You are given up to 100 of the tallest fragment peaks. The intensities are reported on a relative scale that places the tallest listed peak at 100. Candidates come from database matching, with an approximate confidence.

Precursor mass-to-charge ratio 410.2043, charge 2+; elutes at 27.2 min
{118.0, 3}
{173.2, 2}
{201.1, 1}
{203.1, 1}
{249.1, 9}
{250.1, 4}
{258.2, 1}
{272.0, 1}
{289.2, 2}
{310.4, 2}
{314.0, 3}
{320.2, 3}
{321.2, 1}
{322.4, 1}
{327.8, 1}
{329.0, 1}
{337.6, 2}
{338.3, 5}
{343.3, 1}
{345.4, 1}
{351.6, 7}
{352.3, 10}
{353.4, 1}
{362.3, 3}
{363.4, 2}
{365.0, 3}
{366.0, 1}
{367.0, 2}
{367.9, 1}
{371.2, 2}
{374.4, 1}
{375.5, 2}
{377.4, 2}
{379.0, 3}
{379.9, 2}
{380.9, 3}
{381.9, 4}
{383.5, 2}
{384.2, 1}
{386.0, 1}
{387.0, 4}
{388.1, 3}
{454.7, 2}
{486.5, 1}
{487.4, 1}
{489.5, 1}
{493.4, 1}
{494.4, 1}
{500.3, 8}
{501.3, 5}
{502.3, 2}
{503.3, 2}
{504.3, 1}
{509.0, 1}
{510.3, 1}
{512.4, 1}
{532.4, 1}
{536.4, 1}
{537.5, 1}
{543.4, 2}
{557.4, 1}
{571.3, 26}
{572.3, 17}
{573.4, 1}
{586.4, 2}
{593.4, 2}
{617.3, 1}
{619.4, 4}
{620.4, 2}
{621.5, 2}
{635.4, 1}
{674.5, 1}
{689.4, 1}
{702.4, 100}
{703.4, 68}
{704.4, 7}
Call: DRDIAMV
Confidence: 98%
PTMs: none | Theoretical neutral mass: 818.3956 Da | Precursor mass error: -1.9 ppm | Explained intensity: 40% | Observed mass: 818.394 Da | Specificity: one end was not made by the enzyme
Fragment ions:
- y1, 118.0
- y2, 249.1
- y3, 320.2
- b4, 500.3
- b5, 571.3
- b6, 702.4
- a5, 543.4

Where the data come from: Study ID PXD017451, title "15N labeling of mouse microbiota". Protein cleavage by trypsin. MS instrument: LTQ Orbitrap Elite | fragmentation: CID. Fragment tolerance: 0.5 m/z.